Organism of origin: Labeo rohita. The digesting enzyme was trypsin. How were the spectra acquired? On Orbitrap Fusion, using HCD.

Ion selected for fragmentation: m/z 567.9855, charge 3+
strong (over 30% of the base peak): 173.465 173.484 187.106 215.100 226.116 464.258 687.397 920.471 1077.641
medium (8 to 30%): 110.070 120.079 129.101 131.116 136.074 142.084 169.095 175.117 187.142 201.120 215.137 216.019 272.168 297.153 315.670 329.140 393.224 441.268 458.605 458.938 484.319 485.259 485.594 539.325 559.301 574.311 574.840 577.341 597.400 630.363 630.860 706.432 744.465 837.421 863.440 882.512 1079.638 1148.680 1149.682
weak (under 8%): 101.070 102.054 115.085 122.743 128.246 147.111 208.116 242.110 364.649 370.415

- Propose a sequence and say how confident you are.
  DVNPQAPVHFLVIPR (99%)

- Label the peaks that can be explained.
  101.070 -> Imm-Q, 110.070 -> Imm-H, 120.079 -> Imm-F, 169.095 -> AP internal, 175.117 -> y1, 187.106 -> a2, 215.100 -> b2, 226.116 -> PQ internal, 272.168 -> y2, 297.153 -> PQA internal, 329.140 -> b3, 441.268 -> y7 2+, 484.319 -> y4, 539.325 -> y9 2+, 574.840 -> y10 2+, 597.400 -> y5, 630.363 -> y11-NH3 2+, 630.860 -> y11-NH3 2+ isotope, 687.397 -> y12 2+, 744.465 -> y6, 1077.641 -> y9, 1148.680 -> y10, 1149.682 -> y10 isotope

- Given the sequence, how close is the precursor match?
  Error in ppm: -0.9 (calculated m/z 567.9860).

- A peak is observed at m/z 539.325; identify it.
  At m/z 539.325: y9 2+, corresponding to the last 9 residues (PVHFLVIPR), charge 2+.

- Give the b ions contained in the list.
  b2 and b3.

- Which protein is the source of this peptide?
  long-chain-fatty-acid--CoA ligase (ROHU_036734, A0A498N1M6), residues 66 to 80 (other genes whose proteins hold it: 1).